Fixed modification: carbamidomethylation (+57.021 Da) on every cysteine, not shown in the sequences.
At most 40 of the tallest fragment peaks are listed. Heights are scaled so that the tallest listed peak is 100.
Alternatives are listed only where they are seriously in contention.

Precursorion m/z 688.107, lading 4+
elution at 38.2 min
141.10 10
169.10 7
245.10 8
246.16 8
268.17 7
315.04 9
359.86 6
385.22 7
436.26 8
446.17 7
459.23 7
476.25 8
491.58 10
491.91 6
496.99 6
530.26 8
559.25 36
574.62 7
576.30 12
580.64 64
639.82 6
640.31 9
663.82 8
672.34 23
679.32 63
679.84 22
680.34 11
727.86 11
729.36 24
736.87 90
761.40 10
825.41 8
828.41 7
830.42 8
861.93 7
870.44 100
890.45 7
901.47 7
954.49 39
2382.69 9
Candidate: VAPM[Oxidation]SNLLPAPGLPPHGQQAKEDHTK, probability 90%
Chemical formula: C120H193N35O37S | Theoretical neutral mass: 2748.4017 Da | Share of listed intensity explained: 77% | Bond coverage: 9 of 25 | Taxon: Homo sapiens
Annotated peaks:
int AP-CO 141.10
int AP 169.10
int PM[Oxidation] 245.10
b3 268.17
y3 385.22
int PAPGL 436.26
int PM[Oxidation]SN 446.17
y12³⁺ 459.23
y13³⁺ 491.58
int PM[Oxidation]SNL 559.25
y16³⁺ 580.64
y11²⁺ 639.82
int PM[Oxidation]SNLL 672.34
y12-H2O²⁺ 679.32
y13-H2O²⁺ 727.86
b7 729.36
y13²⁺ 736.87
b8-NH3 825.41
y7 828.41
y16-NH3²⁺ 861.93
y16²⁺ 870.44
y18²⁺ 954.49

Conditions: The sample originates from Homo sapiens. The digesting enzyme was trypsin. Fragmentation was carried out by HCD.